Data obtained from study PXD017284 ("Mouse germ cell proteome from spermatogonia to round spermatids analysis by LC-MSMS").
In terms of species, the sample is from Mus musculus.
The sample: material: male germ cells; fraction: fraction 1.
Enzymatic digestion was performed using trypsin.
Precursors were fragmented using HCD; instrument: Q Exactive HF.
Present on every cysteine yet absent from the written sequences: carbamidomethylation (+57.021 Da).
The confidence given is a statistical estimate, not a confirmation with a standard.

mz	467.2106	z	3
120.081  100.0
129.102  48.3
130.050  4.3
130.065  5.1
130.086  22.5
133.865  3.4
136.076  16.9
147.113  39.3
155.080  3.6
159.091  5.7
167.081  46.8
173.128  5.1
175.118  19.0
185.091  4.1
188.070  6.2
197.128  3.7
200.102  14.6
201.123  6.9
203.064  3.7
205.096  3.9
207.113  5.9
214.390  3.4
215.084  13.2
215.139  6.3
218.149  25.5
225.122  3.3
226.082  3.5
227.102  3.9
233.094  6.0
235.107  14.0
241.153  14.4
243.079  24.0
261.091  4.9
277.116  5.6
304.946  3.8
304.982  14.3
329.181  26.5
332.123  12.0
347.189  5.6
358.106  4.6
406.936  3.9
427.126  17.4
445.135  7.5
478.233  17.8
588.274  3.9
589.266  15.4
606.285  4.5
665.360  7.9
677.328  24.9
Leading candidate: EMDSFLAQMEAK
Match confidence: very high, 99%
Chemical formula: C59H94N14O21S2
Precursor mass error: -4.3 ppm
Matched intensity: 64%
Cleavages seen: 7 of 11
Species: Mus musculus
Explained peaks: 147.113 = y1 | 218.149 = y2 | 347.189 = y3 | 478.233 = y4 | 606.285 = y5 | 677.328 = y6 | 261.091 = b2 | 129.102 = y1-H2O | 130.086 = y1-NH3 | 201.123 = y2-NH3 | 329.181 = y3-H2O | 588.274 = y5-H2O | 589.266 = y5-NH3 | 243.079 = b2-H2O | 358.106 = b3-H2O | 445.135 = b4-H2O | 233.094 = a2 | 200.102 = int(AQ) | 203.064 = int(DS) | 207.113 = int(SF-CO) | 235.107 = int(SF) | 120.081 = imm(F)